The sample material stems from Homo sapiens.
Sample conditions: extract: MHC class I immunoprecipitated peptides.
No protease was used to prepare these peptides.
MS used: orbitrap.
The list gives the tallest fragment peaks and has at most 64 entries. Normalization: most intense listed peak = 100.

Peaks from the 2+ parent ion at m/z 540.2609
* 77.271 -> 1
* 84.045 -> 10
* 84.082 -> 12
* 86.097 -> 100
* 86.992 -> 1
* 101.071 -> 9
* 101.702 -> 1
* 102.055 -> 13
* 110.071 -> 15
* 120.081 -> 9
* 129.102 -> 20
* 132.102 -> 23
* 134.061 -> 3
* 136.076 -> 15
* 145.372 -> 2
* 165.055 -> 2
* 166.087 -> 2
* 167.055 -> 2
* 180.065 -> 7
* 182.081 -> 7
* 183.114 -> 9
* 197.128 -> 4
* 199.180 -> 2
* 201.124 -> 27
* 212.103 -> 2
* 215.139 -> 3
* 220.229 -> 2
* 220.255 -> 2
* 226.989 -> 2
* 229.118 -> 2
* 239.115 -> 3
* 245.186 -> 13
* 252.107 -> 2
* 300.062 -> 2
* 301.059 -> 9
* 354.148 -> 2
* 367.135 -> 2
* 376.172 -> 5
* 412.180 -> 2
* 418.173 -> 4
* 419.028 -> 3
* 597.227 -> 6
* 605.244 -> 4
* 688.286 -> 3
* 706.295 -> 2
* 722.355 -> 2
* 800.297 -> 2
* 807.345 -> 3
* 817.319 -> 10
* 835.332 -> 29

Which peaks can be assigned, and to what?
imm(E-H2O) = 84.045, imm(L/I) = 86.097, imm(E) = 102.055, imm(H) = 110.071, y1 = 132.102, b2 = 239.115, y2 = 245.186, internal HND = 367.135, b3 = 376.172, b7++ = 418.173, b5 = 605.244, b6-H2O = 688.286, b6 = 706.295, a7 = 807.345, b7-H2O = 817.319, b7 = 835.332

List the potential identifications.
THHNDTELI
Conf.: 0.99

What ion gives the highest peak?
Identity of m/z 86.097: imm(L/I) - the immonium ion of leucine or isoleucine.

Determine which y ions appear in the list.
y1 and y2.

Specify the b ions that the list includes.
b2, b3, b5, b6 and b7.